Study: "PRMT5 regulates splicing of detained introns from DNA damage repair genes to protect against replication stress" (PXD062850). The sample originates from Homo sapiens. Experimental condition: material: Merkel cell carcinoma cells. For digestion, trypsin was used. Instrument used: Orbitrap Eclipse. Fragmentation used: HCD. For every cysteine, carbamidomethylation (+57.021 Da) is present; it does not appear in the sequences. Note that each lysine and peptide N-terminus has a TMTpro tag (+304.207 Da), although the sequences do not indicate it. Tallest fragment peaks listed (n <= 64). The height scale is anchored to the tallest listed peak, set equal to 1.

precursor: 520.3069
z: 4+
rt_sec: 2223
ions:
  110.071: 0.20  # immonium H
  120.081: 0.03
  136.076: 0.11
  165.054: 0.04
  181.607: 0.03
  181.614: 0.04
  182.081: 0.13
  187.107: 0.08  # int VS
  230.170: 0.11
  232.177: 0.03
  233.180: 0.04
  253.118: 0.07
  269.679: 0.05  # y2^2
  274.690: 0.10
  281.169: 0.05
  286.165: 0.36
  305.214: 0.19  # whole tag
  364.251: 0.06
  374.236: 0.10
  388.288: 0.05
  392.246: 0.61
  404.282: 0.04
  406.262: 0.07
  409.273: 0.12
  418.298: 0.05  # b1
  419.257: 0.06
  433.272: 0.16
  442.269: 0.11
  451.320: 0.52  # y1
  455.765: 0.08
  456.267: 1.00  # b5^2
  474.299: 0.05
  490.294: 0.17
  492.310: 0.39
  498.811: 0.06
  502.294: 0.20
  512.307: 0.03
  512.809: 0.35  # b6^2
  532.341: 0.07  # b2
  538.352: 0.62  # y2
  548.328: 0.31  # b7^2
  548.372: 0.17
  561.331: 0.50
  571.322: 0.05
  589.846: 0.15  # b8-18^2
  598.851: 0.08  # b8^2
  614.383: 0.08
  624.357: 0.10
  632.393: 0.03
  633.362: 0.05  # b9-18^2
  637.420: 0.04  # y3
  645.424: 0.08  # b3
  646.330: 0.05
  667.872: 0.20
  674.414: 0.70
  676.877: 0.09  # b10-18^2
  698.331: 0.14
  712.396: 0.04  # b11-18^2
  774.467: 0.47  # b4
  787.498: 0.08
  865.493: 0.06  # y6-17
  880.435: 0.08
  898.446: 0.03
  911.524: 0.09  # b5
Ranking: {"LNLEHIATSSAVSK": "high"}
Monoisotopic mass: 2077.2028 Da | Precursor mass error: -2.1 ppm | Share of listed intensity explained: 45% | Bonds covered: 11 of 13 | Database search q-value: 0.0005 | Source protein: Vacuolar protein sorting-associated protein 35 (VPS35, Q96QK1) | Residues: 383-396 | Species: Homo sapiens | Measured neutral mass: 2077.198 Da | Stretches of unproven order: S9-A11